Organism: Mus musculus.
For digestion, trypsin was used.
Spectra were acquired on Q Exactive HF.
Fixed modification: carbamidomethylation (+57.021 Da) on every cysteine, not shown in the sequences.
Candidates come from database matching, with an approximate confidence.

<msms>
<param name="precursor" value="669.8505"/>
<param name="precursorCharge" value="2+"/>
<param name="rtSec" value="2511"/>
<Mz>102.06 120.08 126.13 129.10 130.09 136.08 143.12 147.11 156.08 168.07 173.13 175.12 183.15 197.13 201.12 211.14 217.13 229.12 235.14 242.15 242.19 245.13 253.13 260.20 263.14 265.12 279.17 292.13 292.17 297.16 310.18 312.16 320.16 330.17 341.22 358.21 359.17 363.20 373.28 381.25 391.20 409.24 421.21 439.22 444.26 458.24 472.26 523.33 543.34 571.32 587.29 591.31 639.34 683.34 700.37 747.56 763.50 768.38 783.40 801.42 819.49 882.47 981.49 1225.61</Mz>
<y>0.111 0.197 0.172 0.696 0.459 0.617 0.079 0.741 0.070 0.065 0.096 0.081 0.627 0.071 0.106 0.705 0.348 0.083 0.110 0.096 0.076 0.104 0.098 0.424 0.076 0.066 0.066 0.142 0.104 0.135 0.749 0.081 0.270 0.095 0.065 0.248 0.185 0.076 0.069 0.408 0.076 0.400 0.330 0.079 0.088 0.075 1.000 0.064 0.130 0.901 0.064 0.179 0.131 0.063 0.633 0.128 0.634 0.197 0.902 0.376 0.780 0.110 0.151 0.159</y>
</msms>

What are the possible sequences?
PLFNTDYDILK 99%

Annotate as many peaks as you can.
120.08 -> imm(F), 129.10 -> y1-H2O, 130.09 -> y1-NH3, 136.08 -> imm(Y), 147.11 -> y1, 183.15 -> a2, 211.14 -> b2, 242.19 -> y2-H2O, 260.20 -> y2, 358.21 -> b3, 373.28 -> y3, 444.26 -> a4, 472.26 -> b4, 981.49 -> y8

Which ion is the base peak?
The ion b4 gives the peak at m/z 472.26; it corresponds to the first 4 residues (PLFN), charge 1+.

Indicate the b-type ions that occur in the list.
b2, b3 and b4.

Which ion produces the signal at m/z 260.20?
mz=260.20; ion=y2; description=the last 2 residues (LK), charge 1+